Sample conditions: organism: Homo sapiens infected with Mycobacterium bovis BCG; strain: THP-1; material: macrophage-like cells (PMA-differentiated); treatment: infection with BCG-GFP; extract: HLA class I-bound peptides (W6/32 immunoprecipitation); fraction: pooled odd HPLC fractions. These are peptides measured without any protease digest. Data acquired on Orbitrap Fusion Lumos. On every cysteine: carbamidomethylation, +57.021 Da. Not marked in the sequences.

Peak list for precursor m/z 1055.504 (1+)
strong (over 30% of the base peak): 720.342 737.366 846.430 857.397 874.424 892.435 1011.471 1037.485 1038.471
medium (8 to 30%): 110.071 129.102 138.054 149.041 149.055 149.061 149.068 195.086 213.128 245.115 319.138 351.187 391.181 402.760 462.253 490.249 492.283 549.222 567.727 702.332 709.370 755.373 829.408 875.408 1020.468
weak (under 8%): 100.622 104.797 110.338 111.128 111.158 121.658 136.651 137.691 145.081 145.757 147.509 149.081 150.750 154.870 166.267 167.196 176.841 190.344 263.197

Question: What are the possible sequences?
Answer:
- HGRGVTEHY [0.98]

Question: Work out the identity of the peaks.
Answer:
110.071 → immonium H
195.086 → b2
319.138 → y2
351.187 → b3
391.181 → b4-NH3
490.249 → b5-NH3
549.222 → y4
709.370 → a7
720.342 → b7-NH3
737.366 → b7
846.430 → a8
857.397 → b8-NH3
874.424 → b8
1037.485 → p-H2O
1038.471 → p-NH3

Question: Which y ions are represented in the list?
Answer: y2 and y4.

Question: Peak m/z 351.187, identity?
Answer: The signal at m/z 351.187 is annotated b3: the first 3 residues (HGR), charge 1+.